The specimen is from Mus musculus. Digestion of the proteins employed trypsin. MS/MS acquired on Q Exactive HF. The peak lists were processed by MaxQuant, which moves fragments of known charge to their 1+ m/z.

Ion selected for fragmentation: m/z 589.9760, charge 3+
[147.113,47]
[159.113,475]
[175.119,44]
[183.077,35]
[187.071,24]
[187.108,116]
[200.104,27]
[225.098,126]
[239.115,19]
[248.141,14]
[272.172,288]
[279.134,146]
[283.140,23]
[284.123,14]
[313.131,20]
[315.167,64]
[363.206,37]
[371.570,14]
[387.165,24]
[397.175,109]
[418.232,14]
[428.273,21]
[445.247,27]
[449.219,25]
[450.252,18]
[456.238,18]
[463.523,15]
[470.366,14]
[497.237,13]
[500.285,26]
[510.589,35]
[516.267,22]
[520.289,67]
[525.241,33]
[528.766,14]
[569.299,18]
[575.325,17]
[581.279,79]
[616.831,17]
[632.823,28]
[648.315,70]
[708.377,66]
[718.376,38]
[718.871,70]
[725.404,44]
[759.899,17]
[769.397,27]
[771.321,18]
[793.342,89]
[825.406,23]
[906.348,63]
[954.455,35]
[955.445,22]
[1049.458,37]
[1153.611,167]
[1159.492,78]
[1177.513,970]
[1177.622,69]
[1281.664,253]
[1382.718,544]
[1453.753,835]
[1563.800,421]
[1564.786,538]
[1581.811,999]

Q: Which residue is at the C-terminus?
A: Arginine (R)

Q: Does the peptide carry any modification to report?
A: No, nothing to report.

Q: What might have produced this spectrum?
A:
1. SVQATQNSQVPAERPR (0.99)

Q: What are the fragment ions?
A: 1581.811 -> y14 | 1453.753 -> y13 | 1382.718 -> y12 | 1564.786 -> y14-NH3 | 159.113 -> a2 | 1563.800 -> y14-H2O | 272.172 -> y2 | 1281.664 -> y11 | 1153.611 -> y10 | 187.108 -> b2 | 718.871 -> y13-NH3 2+ | 520.289 -> y9 2+ | 708.377 -> y6-NH3 | 315.167 -> b3 | 725.404 -> y6 | 175.119 -> y1 | 718.376 -> y13-H2O 2+ | 363.206 -> y6 2+ | 632.823 -> y11-NH3 2+ | 200.104 -> internal-QA | 428.273 -> y3

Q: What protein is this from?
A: Small ribosomal subunit protein mS29 (Dap3, Q9ER88), residues 24 to 39.

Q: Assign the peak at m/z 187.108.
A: The ion b2 gives the peak at m/z 187.108; it corresponds to the first 2 residues (SV), charge 1+.

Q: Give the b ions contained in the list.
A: b2 and b3.